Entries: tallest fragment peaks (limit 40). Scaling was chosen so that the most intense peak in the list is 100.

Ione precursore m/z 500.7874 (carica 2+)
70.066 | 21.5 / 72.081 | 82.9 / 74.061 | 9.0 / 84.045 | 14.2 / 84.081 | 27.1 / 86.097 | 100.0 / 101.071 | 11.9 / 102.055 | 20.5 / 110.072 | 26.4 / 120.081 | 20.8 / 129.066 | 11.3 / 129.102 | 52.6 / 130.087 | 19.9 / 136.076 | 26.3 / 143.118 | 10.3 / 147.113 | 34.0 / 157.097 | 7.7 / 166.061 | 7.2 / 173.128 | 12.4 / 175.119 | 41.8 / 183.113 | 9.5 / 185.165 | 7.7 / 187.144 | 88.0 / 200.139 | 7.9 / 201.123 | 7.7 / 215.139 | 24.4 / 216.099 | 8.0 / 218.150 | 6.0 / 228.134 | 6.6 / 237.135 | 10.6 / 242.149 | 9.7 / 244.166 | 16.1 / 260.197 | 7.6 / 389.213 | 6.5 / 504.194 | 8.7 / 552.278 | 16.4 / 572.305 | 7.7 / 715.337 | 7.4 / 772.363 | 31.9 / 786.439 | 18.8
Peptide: TLTLEQAPK
Certainty: 0.99
Error: +0.2 ppm
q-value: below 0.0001
Protein match: ubiquitinyl hydrolase 1 (Esi_0138_0059, D7FJX3)
Species: Ectocarpus siliculosus
Explained peaks: L/I immonium (86.097), a(2) (187.144), y(1)-H2O (129.102), y(1) (147.113), K-NH3 immonium (84.081), b(2) (215.139), P immonium (70.066), E immonium (102.055), y(1)-NH3 (130.087), y(7) (786.439), y(2) (244.166), E-H2O immonium (84.045), Q immonium (101.071), a(1) (74.061), y(5) (572.305)
Apparently also in the isolation window: AGVGYYVDR/2 at m/z 500.25, with b(2) (129.066), y(1) (175.119), b(3) (228.134), y(3) (389.213), y(4) (552.278), y(5) (715.337), y(6) (772.363)

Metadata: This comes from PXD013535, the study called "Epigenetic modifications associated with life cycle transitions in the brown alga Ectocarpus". Taxonomy: Ectocarpus siliculosus. Recorded for this sample: strain: Ec32; material: histones from isolated nuclei; extract: acid-extracted histones, SDS-PAGE gel band, protease digest. Proteolytic enzyme: trypsin. Which instrument and fragmentation? Q Exactive HF-X and HCD.